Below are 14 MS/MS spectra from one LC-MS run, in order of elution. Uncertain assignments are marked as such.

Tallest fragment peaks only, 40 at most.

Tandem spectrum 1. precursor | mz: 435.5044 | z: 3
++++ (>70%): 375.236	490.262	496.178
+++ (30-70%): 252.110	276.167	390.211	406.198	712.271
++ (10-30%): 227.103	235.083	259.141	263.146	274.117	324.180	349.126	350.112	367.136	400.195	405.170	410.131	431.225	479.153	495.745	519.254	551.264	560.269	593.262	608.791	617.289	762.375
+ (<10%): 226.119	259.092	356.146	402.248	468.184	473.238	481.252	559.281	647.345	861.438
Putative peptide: NHDEPC(+119.00)DVTR, good
Precursor mass error: -0.6 ppm | Matched intensity: 61%
Identified fragments: 276.17 (y2), 375.24 (y3), 490.26 (y4), 712.27 (y5), 405.17 (y6^2), 252.11 (b2), 367.14 (b3), 496.18 (b4), 259.14 (y2-NH3), 473.24 (y4-NH3), 235.08 (b2-NH3), 349.13 (b3-H2O), 350.11 (b3-NH3), 479.15 (b4-NH3), 468.18 (a4), 227.10 (internal-EP)

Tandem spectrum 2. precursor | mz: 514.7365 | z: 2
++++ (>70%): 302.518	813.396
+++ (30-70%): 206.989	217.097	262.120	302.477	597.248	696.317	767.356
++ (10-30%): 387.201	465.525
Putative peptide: FNAVC(+119.00)LSR, tentative
Identified fragments: 597.25 (y4), 696.32 (y5), 767.36 (y6), 262.12 (b2)

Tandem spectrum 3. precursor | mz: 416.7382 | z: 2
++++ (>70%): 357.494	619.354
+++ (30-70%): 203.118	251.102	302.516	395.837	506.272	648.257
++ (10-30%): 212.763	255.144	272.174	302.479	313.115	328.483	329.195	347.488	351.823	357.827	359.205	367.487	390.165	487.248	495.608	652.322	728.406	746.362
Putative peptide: NVLFSPR, firm
Precursor mass error: +1.9 ppm | Matched intensity: 27% | Termini: one end was not made by the enzyme
Identified fragments: 272.17 (y2), 359.21 (y3), 506.27 (y4), 619.35 (y5), 255.14 (y2-NH3)

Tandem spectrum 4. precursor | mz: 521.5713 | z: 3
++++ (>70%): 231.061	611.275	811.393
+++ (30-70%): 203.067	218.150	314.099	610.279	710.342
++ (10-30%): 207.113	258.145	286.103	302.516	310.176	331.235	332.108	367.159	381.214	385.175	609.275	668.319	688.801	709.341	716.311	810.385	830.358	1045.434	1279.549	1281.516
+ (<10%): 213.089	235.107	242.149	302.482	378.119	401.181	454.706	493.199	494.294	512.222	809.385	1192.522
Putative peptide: VSPSFSQNC(+119.00)LAYK, good
Precursor mass error: +1.0 ppm | Matched intensity: 15%
Identified fragments: 310.18 (y2), 381.21 (y3), 494.29 (y4), 716.31 (y5), 830.36 (y6), 1045.43 (y8), 1192.52 (y9), 1279.55 (y10), 688.80 (y11^2)

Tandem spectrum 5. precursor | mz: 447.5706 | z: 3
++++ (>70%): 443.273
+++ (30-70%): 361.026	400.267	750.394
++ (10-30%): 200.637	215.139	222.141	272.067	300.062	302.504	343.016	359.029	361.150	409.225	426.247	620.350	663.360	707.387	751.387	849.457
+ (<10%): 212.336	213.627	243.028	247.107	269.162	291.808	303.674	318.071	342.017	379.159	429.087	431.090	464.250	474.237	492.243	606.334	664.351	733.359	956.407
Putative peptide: GGYTLVSGYPK(+43.01)R, good
Precursor mass error: +1.1 ppm | Matched intensity: 46%
Identified fragments: 443.27 (y3), 222.14 (y3^2), 606.33 (y4), 303.67 (y4^2), 663.36 (y5), 750.39 (y6), 849.46 (y7), 379.16 (b4), 492.24 (b5), 426.25 (y3-NH3), 213.63 (y3-NH3^2), 733.36 (y6-NH3), 361.15 (b4-H2O), 474.24 (b5-H2O), 464.25 (a5), 215.14 (internal-TL), 269.16 (internal-PK(+43.01))

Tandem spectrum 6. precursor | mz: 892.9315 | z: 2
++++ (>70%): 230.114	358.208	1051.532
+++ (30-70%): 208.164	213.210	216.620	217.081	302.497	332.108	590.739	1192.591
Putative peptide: SEDTTSLSYTATGLKPN, good
Precursor mass error: +0.5 ppm | Matched intensity: 59% | Termini: one end was not made by the enzyme
Identified fragments: 230.11 (y2), 358.21 (y3), 1051.53 (y10), 217.08 (b2), 332.11 (b3)

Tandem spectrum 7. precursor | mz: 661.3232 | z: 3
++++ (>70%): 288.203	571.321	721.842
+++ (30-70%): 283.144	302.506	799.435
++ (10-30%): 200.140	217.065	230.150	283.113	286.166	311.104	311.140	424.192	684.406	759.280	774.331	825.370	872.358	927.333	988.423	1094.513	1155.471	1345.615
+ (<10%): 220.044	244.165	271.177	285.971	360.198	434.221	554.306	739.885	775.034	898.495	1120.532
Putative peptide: FYTKPPQC(+119.00)VDIPADLR, good
Precursor mass error: +2.0 ppm | Matched intensity: 61%
Identified fragments: 288.20 (y2), 571.32 (y5), 286.17 (y5^2), 684.41 (y6), 799.44 (y7), 898.50 (y8), 1345.62 (y11), 721.84 (y12^2), 311.14 (b2), 271.18 (y2-NH3), 283.14 (a2), 230.15 (internal-TK), 759.28 (internal-PPQC(+119.00)VD)

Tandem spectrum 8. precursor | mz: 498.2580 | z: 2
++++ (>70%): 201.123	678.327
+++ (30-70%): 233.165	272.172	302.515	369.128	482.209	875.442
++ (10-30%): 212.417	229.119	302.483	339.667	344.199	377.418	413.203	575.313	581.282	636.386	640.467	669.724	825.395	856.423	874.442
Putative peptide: GIFPVLC(+119.00)K, good
Precursor mass error: +3.5 ppm | Matched intensity: 38%
Identified fragments: 369.13 (y2), 482.21 (y3), 581.28 (y4), 678.33 (y5), 339.67 (y5^2), 825.40 (y6), 413.20 (y6^2), 344.20 (internal-FPV)

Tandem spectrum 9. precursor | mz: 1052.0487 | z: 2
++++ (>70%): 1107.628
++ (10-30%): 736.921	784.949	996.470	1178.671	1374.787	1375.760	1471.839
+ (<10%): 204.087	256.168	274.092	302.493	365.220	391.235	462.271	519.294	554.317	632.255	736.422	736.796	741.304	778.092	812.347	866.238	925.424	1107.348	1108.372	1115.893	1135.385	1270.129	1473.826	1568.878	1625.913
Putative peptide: LAAC(+119.00)GPPPVAPPAAVAAVAGGAR, tentative
Identified fragments: 1107.63 (y13), 554.32 (y13^2), 1178.67 (y14), 1374.79 (y16), 1471.84 (y17), 736.42 (y17^2), 1568.88 (y18), 784.95 (y18^2), 1625.91 (y19), 256.17 (b3), 632.26 (b6), 925.42 (b9), 996.47 (b10), 365.22 (internal-PPVA), 391.24 (internal-PPPV), 462.27 (internal-PPPVA), 736.92 (y17^2 M+1)

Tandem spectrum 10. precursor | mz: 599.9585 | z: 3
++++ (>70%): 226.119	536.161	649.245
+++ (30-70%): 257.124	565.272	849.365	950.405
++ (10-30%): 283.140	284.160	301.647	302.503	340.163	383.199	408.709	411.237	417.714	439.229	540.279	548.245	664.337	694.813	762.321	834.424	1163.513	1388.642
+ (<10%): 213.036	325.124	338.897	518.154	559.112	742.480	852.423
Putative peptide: ALPQPQNVTSLLGC(+119.00)TH, good
Precursor mass error: -0.7 ppm | Matched intensity: 75%
Identified fragments: 257.12 (y2), 536.16 (y4), 649.25 (y5), 325.12 (y5^2), 762.32 (y6), 849.37 (y7), 950.41 (y8), 1163.51 (y10), 1388.64 (y12), 694.81 (y12^2), 518.15 (y4-H2O), 226.12 (internal-PQ), 340.16 (internal-PQN), 439.23 (internal-PQNV), 540.28 (internal-PQNVT), 565.27 (internal-PQPQN), 664.34 (internal-PQPQNV)

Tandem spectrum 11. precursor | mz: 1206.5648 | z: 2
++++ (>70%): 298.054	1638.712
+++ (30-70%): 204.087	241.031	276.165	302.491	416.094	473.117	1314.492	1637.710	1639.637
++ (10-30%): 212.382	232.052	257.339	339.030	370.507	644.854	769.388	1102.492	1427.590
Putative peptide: VVISGFGDPLIC(+119.00)DNQVSTGDTR, speculative
Identified fragments: 276.17 (y2), 1314.49 (y11), 1427.59 (y12), 1637.71 (y14), 1638.71 (y14 M+1)

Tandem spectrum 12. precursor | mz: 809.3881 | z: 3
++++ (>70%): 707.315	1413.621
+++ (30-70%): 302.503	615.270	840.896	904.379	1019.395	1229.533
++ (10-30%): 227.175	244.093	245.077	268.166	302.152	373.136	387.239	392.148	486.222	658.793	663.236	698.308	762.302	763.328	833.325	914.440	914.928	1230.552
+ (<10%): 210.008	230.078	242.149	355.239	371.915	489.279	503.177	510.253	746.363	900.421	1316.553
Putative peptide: LLQDEFPGIPSPLDAAVEC(+119.00)HR, good
Precursor mass error: +0.8 ppm | Matched intensity: 81%
Identified fragments: 663.24 (y4), 762.30 (y5), 833.33 (y6), 904.38 (y7), 1019.40 (y8), 1229.53 (y10), 615.27 (y10^2), 1316.55 (y11), 658.79 (y11^2), 1413.62 (y12), 707.32 (y12^2), 840.90 (y15^2), 914.44 (y16^2), 227.18 (b2), 355.24 (b3), 746.36 (b6), 373.14 (y5-NH3^2), 698.31 (y12-H2O^2), 242.15 (internal-LQ), 244.09 (internal-QD), 245.08 (internal-DE), 268.17 (internal-PGI), 302.15 (internal-FPG), 392.15 (internal-DEF), 486.22 (internal-LQDE), 510.25 (internal-PSPLD)

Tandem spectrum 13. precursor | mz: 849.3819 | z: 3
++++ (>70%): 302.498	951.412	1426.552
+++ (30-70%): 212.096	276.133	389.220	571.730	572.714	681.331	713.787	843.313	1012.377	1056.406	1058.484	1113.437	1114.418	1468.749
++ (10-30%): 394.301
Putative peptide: LVFQQFDLEPSEGC(+119.00)FYDYVK, speculative
Identified fragments: 1056.41 (y7), 1113.44 (y8), 1426.55 (y11), 713.79 (y11^2)

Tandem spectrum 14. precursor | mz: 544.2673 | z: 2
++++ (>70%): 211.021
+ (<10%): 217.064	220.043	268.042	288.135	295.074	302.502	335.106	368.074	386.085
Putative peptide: no peptide assigned

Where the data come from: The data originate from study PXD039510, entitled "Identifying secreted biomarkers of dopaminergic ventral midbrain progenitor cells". The biological source of the sample is Homo sapiens. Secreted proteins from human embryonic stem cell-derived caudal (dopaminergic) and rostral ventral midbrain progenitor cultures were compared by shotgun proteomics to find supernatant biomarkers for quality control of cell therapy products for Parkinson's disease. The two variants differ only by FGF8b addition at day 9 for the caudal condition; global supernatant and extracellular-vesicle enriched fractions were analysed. Sample details: method: label-free LC-MS/MS, Q Exactive HF-X. Proteolytic enzyme: trypsin. Note that fragmentation was by HCD.